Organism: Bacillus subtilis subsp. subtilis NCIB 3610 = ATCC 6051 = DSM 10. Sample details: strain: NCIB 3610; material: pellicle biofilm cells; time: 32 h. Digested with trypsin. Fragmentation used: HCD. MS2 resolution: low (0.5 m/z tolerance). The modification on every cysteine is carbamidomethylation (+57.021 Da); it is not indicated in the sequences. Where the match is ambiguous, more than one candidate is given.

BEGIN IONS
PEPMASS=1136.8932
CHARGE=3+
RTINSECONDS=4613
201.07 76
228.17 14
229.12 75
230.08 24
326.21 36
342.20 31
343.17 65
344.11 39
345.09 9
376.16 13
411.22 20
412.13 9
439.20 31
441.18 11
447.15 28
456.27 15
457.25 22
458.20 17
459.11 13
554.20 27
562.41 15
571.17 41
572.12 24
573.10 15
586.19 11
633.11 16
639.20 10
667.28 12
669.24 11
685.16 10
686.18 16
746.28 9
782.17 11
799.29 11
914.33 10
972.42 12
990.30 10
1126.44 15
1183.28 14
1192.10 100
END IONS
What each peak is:
201.07  a2
229.12  b2
571.17  b5
342.20  b3
439.20  b4-NH3
447.15  y4
554.20  b5-NH3
633.11  y6
456.27  b4
562.41  y5
376.16  y3
972.42  y17++ or y9-H2O
667.28  b6-NH3
799.29  b7
914.33  b8
990.30  y9
746.28  y7
Interpretation: DILNDIDDILPLDLFSTETFKDELADANDK
Conf.: 90%
Alternative assignments: none
Monoisotopic mass: 3407.6508 Da | Matched intensity: 46% | Bonds covered: 12 of 29 | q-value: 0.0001 | Protein's organism: Bacillus subtilis | Measured neutral mass: 3407.658 Da